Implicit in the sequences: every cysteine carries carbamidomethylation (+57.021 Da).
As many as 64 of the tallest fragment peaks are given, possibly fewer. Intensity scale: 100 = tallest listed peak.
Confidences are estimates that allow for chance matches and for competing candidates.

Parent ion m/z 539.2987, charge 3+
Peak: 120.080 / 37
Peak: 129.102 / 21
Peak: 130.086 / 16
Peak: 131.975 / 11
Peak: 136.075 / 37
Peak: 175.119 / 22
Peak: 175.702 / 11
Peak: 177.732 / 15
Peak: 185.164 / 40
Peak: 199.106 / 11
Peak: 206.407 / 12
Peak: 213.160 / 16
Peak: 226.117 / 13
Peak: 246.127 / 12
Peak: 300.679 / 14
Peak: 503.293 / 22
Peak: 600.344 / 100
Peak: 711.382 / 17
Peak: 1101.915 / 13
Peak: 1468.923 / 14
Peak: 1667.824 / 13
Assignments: 175.119 -> y1 +R, 503.293 -> y5, 600.344 -> y6 +P, 300.679 -> y6++, 213.160 -> b2 +LV, 711.382 -> y7-NH3, 185.164 -> a2, 226.117 -> internal-QP, 136.075 -> immonium Y
Peptide candidates:
* LVEYGGGLVQPGASLR - 90%
Formula: C72H118N20O22
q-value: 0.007
Order taken from the database: L1-V2, E3-Q10, G12-L15

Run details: The sample originates from Rattus rattus. Recorded for this sample: material: limb bone; extract: acid-insoluble guanidine hydrochloride extract. The protein sample was treated with trypsin for digestion. The peptides were measured on Q Exactive HF.